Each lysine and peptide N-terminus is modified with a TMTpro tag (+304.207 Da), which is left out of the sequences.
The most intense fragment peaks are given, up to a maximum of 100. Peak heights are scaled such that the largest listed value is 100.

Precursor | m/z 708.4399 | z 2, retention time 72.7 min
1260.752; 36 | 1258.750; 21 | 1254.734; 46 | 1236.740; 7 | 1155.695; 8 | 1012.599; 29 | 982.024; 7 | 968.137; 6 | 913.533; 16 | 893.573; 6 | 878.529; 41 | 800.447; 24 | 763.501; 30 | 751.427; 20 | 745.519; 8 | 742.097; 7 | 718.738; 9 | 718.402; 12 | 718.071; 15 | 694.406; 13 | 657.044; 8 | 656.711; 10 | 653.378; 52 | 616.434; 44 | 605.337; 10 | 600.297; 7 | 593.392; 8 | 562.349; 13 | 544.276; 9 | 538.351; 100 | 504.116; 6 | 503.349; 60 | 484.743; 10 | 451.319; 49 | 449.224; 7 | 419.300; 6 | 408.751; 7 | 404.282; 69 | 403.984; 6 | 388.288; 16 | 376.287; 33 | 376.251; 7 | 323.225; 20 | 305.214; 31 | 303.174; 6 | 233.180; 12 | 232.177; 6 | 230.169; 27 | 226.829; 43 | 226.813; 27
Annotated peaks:
305.214 → whole tag
376.287 → a1
404.282 → b1
451.319 → y1
503.349 → b2
538.351 → y2
616.434 → b3
653.378 → y3
763.501 → b4
800.447 → y4
878.529 → b5
913.533 → y5
1012.599 → y6
Peptide call: VVLFN[Deamidated]SK
Confidence: 99%
Mods: deamidation on N5
Monoisotopic mass: 1414.8681 Da
Explained intensity: 54%
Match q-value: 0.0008
Source protein: Hemolysin (yugS, Q6MQ43)
Protein positions: 43-49
Species: Bdellovibrio bacteriovorus
Observed mass: 1414.865 Da

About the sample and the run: Digestion: trypsin. Spectra from Orbitrap Fusion Lumos.